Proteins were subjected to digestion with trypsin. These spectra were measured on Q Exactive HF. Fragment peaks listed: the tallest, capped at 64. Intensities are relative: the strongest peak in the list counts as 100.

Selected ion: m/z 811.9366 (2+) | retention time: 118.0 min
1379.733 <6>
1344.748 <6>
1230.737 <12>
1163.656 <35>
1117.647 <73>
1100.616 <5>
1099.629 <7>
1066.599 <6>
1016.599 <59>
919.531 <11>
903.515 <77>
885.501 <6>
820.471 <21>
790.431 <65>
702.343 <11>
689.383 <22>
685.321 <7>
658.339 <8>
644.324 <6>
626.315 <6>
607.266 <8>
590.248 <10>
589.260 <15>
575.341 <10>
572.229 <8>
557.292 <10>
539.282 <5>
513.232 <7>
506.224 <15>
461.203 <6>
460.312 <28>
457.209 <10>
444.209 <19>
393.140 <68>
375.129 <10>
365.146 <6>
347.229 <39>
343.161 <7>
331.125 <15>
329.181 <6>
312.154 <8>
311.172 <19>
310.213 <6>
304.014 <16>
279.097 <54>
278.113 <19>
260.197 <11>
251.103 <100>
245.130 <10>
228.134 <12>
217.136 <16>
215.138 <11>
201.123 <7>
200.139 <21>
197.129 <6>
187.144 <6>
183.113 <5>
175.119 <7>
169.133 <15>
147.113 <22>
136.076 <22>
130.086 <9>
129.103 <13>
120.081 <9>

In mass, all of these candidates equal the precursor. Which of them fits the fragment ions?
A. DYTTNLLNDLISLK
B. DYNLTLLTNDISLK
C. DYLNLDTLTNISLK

DYNLTLLTNDISLK, option B. Looking at matched b and y ions, we get 6 for A, 15 for B and 8 for C.

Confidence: 99%
Explained peaks: y1 (147.11); y2 (260.20); y3 (347.23); y4 (460.31); y5 (575.34); y6 (689.38); y7 (790.43); y8 (903.52); y9 (1016.60); y10 (1117.65); y11 (1230.74); b2 (279.10); b3 (393.14); b4 (506.22); b5 (607.27); y1-H2O (129.10); y1-NH3 (130.09); y8-H2O (885.50); y10-H2O (1099.63); y10-NH3 (1100.62); b3-H2O (375.13); b5-H2O (589.26); b5-NH3 (590.25); b6-H2O (702.34); a2 (251.10); a3 (365.15); IS-H2O internal (183.11); LT-CO internal (187.14); LT-H2O internal (197.13); NL-CO internal (200.14); IS internal (201.12); LT internal (215.14); NL internal (228.13); YN internal (278.11); NLT-H2O internal (311.17); NLT internal (329.18); TND internal (331.13); NDI internal (343.16); LTND internal (444.21); imm. Y (136.08)
Probable co-eluting peptide: IMTDPFVGQLTFVR, charge 2, m/z 812.43; its peaks: y1 (175.12); b2 (245.13); b4 (461.20); y7 (820.47); y8 (919.53); y9 (1066.60); y10 (1163.66); y12 (1379.73)